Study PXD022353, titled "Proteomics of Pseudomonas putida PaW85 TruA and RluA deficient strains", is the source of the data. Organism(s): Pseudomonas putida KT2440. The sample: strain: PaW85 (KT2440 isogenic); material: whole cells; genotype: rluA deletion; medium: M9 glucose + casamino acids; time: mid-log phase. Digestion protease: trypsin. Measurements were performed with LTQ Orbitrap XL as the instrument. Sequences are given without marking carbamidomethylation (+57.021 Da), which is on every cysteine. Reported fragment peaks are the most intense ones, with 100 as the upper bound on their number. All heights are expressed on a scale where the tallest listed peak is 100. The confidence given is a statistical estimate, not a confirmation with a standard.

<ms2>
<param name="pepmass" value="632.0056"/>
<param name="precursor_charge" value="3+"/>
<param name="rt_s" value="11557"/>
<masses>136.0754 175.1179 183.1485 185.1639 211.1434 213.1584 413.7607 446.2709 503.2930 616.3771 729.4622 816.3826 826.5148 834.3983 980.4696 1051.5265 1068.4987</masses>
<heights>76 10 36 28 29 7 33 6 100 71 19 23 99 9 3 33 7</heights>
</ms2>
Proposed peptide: LTFQGDATYAPLLGTVAR
Conf.: 90%
Chemical formula: C86H136N22O26
Intensity explained: 88%
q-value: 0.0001
Source protein: Methionine import ATP-binding protein MetN 1 (metN1, Q88RL5)
Position in protein: 267-284
Protein's organism: Pseudomonas putida
Measured neutral mass: 1892.995 Da
Fragment matches: y1 (175.1179) | y4 (446.2709) | y5 (503.2930) | y6 (616.3771) | y7 (729.4622) | y8 (826.5148) | y8^2+ (413.7607) | b8 (834.3983) | b10 (1068.4987) | b8-H2O (816.3826) | int PL-CO (183.1485) | int PL (211.1434) | imm Y (136.0754)